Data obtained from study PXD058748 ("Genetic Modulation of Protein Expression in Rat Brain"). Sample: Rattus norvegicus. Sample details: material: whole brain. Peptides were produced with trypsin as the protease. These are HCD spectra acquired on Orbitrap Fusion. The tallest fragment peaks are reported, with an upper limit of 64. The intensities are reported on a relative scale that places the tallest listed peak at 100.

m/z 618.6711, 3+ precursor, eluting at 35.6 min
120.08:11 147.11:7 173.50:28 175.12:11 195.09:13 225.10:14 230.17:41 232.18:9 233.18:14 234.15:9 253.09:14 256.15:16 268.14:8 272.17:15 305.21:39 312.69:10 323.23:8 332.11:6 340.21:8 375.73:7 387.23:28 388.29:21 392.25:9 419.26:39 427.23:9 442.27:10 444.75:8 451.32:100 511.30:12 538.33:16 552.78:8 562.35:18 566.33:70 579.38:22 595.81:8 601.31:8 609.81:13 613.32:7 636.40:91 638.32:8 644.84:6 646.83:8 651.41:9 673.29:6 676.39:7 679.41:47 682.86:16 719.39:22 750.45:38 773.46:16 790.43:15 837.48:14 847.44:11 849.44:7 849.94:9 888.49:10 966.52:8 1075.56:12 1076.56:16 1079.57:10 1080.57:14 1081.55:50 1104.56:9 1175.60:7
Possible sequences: {"(+304.21)-NFLASEDHGQK(+304.21)": "near certain"}
Mods: a TMTpro tag on the N-terminus and a TMTpro tag on K11
Monoisotopic mass: 1852.9929 Da
Share of listed intensity explained: 63%
Cleavages seen: 10 of 10
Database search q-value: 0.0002
Protein: Kelch repeat and BTB (POZ) domain containing 3 (Predicted), isoform CRA_a (Kbtbd3, A6KQJ4)
Species: Rattus norvegicus
Neutral mass: 1852.991 Da
Order not fixed by the main ion series: none
Assigned peaks: 120.08 (immonium F); 195.09 (internal HG); 225.10 (internal DH-CO); 253.09 (internal DH); 305.21 (intact tag); 332.11 (internal SED); 387.23 (y4^2); 419.26 (b1); 444.75 (y5^2); 451.32 (y1); 538.33 (a2); 552.78 (y7^2); 562.35 (y2-NH3); 566.33 (b2); 579.38 (y2); 609.81 (b8^2); 636.40 (y3); 638.32 (b9^2); 644.84 (y9^2); 651.41 (a3); 679.41 (b3); 750.45 (b4); 773.46 (y4); 837.48 (b5); 888.49 (y5); 966.52 (b6); 1081.55 (b7); 1104.56 (y7); 1175.60 (y8)